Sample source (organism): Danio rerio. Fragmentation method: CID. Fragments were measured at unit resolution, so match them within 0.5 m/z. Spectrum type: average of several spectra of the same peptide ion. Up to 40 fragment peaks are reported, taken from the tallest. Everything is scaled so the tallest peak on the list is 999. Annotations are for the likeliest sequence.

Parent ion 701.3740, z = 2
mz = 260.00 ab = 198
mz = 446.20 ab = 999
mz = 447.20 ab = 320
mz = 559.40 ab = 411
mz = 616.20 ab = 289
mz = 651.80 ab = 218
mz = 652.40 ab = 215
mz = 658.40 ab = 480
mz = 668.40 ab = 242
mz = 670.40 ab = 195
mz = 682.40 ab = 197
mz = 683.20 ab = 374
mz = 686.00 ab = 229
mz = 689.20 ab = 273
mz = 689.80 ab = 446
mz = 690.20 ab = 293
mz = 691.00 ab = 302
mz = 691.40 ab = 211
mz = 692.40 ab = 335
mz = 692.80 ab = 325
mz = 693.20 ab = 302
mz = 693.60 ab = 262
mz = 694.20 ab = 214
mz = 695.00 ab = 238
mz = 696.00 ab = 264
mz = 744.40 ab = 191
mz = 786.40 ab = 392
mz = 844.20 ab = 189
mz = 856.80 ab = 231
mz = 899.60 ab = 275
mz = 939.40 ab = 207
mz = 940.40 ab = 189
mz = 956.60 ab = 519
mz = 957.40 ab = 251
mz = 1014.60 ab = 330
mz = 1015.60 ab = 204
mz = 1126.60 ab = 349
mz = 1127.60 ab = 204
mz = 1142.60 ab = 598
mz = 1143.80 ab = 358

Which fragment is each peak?
446.20  y4
559.40  y5 +I
658.40  y6 +V
786.40  y7 +Q
899.60  y8 +L
1014.60  y9 +D
1142.60  y10 +Q
651.80  y11++ +C[Carbamidomethyl]
260.00  b2 +VC[Carbamidomethyl]
616.20  b5 +QDL
744.40  b6 +Q
956.60  b8 +VI
1126.60  b10 +GI
939.40  b8-NH3
692.40  precursor-H2O++
447.20  y4 M+1
957.40  b8 M+1
1015.60  y9 M+1
1127.60  b10 M+1

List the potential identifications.
VC[Carbamidomethyl]QDLQVIGIEK
Assignment confidence: near certain, 99%

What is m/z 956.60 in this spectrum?
The peak at m/z 956.60 comes from b8, that is, the first 8 residues (VCQDLQVI), charge 1+.